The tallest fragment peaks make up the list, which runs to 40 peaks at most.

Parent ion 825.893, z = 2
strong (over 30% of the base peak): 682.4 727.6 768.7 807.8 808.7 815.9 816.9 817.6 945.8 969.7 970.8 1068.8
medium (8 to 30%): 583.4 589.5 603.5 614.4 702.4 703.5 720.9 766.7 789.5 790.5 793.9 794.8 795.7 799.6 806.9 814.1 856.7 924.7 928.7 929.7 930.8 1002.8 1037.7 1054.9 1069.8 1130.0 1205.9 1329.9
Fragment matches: y4 (614.4), y5 (727.6), y6 (856.7), y7 (969.7), y8 (1068.8), y9 (1205.9), y9++ (603.5), y12++ (768.7), b5 (583.4), b6 (682.4), b8 (924.7), b9 (1037.7), b11 (1329.9), precursor-H2O++ (816.9), y7 isotope (970.8), y8 isotope (1069.8)
First choice: DTNDHVLELYEFR (confidence 99%)
Modified residues: none | Formula: C73H107N19O25 | Theoretical neutral mass: 1649.7686 Da | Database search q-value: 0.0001 | Protein: carotenoid 9,10-dioxygenase (CCD1A-1, D8QUS2) | Organism: Selaginella moellendorffii

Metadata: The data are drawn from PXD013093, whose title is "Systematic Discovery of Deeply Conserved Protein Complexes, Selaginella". Organism of origin: Selaginella moellendorffii. Native extract in Tris/NaCl/NP40 buffer; SEC or triple-column ion exchange (PolyWax, PolyWax, PolyCAT) HPLC fractionation; SP3 or ultrafiltration buffer exchange, reduction/alkylation, trypsin digest, C18 desalting; 75 min data-dependent LC-MS/MS on Orbitrap Fusion/Lumos. Recorded for this sample: run type: fraction series; material: green tissue; extract: native protein extract, size exclusion chromatography; fraction: SEC fraction 20. Enzyme used for proteolysis: trypsin. MS used: Orbitrap Fusion Lumos. MS2 resolution: low (0.5 m/z tolerance).